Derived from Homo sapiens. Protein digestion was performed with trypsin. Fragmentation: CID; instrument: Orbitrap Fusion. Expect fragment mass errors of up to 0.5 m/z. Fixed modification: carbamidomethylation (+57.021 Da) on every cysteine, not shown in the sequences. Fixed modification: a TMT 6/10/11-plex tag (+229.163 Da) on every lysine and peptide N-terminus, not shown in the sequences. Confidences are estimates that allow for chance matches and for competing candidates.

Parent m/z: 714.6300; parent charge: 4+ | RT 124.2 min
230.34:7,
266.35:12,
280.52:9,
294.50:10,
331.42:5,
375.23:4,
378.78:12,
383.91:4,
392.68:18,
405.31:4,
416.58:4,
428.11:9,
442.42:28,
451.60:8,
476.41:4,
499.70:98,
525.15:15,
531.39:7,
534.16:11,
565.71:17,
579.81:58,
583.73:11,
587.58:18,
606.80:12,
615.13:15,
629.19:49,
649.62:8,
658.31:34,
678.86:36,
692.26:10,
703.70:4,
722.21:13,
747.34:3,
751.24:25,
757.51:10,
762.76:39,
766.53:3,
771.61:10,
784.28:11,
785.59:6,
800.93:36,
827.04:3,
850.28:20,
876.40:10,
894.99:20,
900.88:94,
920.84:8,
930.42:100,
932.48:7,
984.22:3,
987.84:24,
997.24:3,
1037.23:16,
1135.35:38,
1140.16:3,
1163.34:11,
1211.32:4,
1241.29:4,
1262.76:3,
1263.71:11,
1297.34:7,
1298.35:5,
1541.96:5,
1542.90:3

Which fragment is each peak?
930.42 -> y15²⁺ | 499.70 -> b5²⁺ | 579.81 -> b6²⁺ | 629.19 -> b7²⁺ | 762.76 -> b10-H2O²⁺ | 1135.35 -> y19²⁺ | 678.86 -> b8²⁺ | 751.24 -> y12²⁺ or y19-H2O³⁺ | 987.84 -> y16²⁺ | 850.28 -> y14²⁺ | 392.68 -> b3²⁺ | 587.58 -> b1 | 1037.23 -> y17²⁺ | 722.21 -> b9²⁺ | 266.35 -> y4²⁺ | 534.16 -> y13³⁺ | 1163.34 -> b16²⁺ | 294.50 -> b1²⁺ | 771.61 -> b10²⁺ | 920.84 -> y15-H2O²⁺ | 531.39 -> y4 | 331.42 -> y2 | 1541.96 -> b10 | 766.53 -> b3-NH3 | 1542.90 -> b10 isotope | 747.34 -> y6

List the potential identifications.
  KPVVDCVVSVPCFYTDAERR (0.99)

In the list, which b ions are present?
b1, b3, b5, b6, b7, b8, b9, b10 and b16.